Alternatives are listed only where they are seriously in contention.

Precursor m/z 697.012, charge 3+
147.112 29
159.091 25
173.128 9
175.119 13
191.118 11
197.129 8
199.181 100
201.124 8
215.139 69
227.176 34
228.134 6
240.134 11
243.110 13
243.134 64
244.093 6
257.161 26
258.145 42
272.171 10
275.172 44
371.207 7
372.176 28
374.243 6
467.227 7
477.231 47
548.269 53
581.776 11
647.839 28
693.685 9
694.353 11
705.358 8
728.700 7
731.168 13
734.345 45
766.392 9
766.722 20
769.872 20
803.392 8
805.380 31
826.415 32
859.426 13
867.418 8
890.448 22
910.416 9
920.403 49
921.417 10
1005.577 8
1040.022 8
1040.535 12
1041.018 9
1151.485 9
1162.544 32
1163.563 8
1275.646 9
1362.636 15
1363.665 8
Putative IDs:
* IEELNQSLK[+114.0429]DAWASDQK | secure
PTMs: a diglycine remnant of ubiquitin on K9
Elemental formula: C89H141N25O33
Calculated monoisotopic mass: 2088.0124 Da
Backbone bonds with an ion: 11 of 16
Protein: VPS35 endosomal protein-sorting factor-like (Vps35l, Q8BWQ6)
Species: Mus musculus
Residues whose order the peaks leave open: I1-E2, L4-S7, S14-D15
Identified fragments: y(1) (147.112); immonium W (159.091); int. SL-28 (173.128); int. SL (201.124); a(2) (215.139); int. LN (228.134); int. NQ (243.110); b(2) (243.134); int. DQ (244.093); y(2)-18 (257.161); y(2)-17 (258.145); y(2) (275.172); b(3) (372.176); y(4) (477.231); y(5) (548.269); y(9)^2 (581.776); y(6) (734.345); y(7) (805.380); y(14)^2 (859.426); y(8) (920.403); y(9) (1162.544); y(10) (1275.646)

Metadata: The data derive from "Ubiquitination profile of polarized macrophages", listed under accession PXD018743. Sampled organism(s): Mus musculus. Experimental condition: material: macrophages; treatment: vehicle (PBS); extract: K-ε-GG ubiquitin remnant peptide enrichment. Digestion of the proteins employed trypsin. Tandem mass spectra were obtained on Q Exactive by means of HCD fragmentation.